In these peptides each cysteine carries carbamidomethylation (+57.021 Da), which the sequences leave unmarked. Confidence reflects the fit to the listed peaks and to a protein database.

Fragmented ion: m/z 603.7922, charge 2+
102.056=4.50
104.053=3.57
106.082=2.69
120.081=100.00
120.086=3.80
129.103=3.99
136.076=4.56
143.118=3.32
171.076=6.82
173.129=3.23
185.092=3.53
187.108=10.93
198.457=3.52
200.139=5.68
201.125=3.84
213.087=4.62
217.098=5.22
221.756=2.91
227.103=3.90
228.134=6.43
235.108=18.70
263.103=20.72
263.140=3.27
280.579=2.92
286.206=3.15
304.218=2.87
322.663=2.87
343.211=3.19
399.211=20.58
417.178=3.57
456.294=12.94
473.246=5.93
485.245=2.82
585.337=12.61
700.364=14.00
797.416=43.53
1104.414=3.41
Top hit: FDFPDELRPA
How sure: 99%
Next best: none close
PTMs: none
Theoretical neutral mass: 1205.5717 Da
Matched intensity: 74%
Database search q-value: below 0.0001
Protein's organism: Homo sapiens
Observed mass: 1205.570 Da
Assigned peaks:
102.056: immonium E
120.081: immonium F
185.092: PD-CO internal
187.108: y2
213.087: PD internal
235.108: a2
263.103: b2
343.211: y3
399.211: y7²⁺
456.294: y4
585.337: y5
700.364: y6
797.416: y7

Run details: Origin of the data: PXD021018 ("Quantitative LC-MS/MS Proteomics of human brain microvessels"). Sample origin: Homo sapiens. Sample conditions: material: brain microvessels; extract: tryptic peptides (FASP). Digestion enzyme: trypsin. For these measurements the instrument was Q Exactive HF and fragmentation was done by HCD.